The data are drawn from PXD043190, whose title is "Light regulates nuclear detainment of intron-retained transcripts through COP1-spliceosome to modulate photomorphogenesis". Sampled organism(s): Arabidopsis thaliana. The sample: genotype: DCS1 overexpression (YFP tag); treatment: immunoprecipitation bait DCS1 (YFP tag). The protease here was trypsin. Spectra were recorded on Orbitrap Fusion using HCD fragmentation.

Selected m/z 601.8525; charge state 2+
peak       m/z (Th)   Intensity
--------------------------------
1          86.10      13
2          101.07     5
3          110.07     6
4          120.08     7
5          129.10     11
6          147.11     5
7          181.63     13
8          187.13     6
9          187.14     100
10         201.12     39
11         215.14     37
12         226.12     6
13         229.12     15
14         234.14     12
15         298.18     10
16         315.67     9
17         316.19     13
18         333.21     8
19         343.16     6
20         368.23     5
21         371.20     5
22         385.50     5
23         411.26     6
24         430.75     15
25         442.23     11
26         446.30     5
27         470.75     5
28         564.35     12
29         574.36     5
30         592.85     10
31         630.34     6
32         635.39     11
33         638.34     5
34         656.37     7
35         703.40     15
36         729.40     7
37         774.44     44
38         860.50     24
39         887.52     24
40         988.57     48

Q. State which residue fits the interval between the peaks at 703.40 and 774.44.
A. Gap 71.04: alanine (A), residue mass 71.04.

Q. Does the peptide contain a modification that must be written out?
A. Nope.

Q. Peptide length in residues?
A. The peptide has 11 residues.

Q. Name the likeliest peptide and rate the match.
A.
#1 TLTLAEQLVSK, 0.99

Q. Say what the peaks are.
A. 187.14 a2 | 988.57 y9 | 774.44 y7 | 215.14 b2 | 887.52 y8 | 703.40 y6 | 86.10 imm L/I | 316.19 b3 | 234.14 y2 | 442.23 internal-LAEQ | 129.10 y1-H2O | 298.18 b3-H2O | 592.85 precursor-H2O++ | 333.21 y3 | 411.26 b4-H2O | 574.36 y5 | 446.30 y4 | 371.20 internal-EQL | 147.11 y1 | 101.07 imm Q

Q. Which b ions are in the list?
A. b2 and b3.